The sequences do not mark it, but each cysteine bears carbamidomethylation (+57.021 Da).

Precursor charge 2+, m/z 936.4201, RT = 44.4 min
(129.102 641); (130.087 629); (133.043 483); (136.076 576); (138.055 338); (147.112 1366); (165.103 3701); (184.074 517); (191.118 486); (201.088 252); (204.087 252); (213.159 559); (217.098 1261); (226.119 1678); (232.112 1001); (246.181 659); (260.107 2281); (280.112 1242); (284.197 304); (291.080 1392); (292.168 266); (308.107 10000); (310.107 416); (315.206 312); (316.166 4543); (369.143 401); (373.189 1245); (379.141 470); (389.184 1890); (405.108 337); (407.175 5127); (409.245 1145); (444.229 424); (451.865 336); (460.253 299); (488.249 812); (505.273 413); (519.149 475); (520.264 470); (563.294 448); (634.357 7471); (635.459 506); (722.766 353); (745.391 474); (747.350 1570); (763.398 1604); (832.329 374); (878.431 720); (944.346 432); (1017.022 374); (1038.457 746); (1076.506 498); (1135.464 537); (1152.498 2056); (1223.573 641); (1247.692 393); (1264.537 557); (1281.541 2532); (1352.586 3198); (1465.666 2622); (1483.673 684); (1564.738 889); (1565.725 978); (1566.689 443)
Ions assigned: y1-H2O = 129.102; y1-NH3 = 130.087; imm. C(cam) = 133.043; imm. Y = 136.076; y1 = 147.112; internal AE = 201.088; internal VL = 213.159; internal PQ = 226.119; internal CV-CO = 232.112; y2 = 246.181; internal CV = 260.107; a2 = 280.112; internal VLA = 284.197; b2 = 308.107; internal CVL = 373.189; internal PQY = 389.184; internal CDE = 405.108; b3 = 407.175; y3 = 409.245; internal CVLA = 444.229; internal PQYV = 488.249; internal ENCD = 519.149; b4 = 520.264; y5 = 634.357; y6-H2O = 745.391; y6 = 763.398; y7 = 878.431; y8 = 1038.457; y9-NH3 = 1135.464; y9 = 1152.498; y10 = 1281.541; y11 = 1352.586; y12 = 1465.666; y13 = 1564.738
First choice: FCVLAENCDEPQYVK [99%]
Modified residues: only the fixed ones
Theoretical neutral mass: 1870.8230 Da
Precursor mass error: +1.4 ppm
Share of listed intensity explained: 70%
Bond coverage: 12 of 14
Measured neutral mass: 1870.826 Da
Specificity: one end was not made by the enzyme
Stretches of unproven order: F1-C2, P11-Q12

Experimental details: The protease here was trypsin. Peptides were fragmented with HCD.